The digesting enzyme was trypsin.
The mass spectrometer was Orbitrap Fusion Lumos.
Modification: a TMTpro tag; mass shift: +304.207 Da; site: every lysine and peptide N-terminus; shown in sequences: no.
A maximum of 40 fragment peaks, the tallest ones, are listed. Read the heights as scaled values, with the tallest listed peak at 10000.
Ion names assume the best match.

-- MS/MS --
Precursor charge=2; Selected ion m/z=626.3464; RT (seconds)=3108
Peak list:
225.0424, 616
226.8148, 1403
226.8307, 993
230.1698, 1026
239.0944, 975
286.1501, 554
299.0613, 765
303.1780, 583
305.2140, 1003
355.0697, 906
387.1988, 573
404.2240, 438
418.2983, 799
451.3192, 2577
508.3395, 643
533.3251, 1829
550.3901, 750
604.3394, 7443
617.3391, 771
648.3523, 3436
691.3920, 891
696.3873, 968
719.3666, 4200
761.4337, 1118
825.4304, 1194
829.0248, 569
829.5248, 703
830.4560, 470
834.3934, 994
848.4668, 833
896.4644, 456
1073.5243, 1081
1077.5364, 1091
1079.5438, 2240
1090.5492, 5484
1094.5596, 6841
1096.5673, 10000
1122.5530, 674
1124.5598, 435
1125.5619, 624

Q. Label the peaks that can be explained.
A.
* 604.3394 = y_6
* 719.3666 = y_7
* 648.3523 = b_3
* 533.3251 = b_2
* 761.4337 = b_4
* 305.2140 = tag ion
* 834.3934 = y_8
* 848.4668 = b_5
* 418.2983 = b_1
* 617.3391 = precursor-H2O++
* 303.1780 = y_3
* 387.1988 = y_4-NH3
* 286.1501 = y_3-NH3
* 830.4560 = b_5-H2O
* 404.2240 = y_4

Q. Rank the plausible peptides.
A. LDDLSTGAR
Match probability: 99%

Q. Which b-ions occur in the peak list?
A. b1, b2, b3, b4 and b5.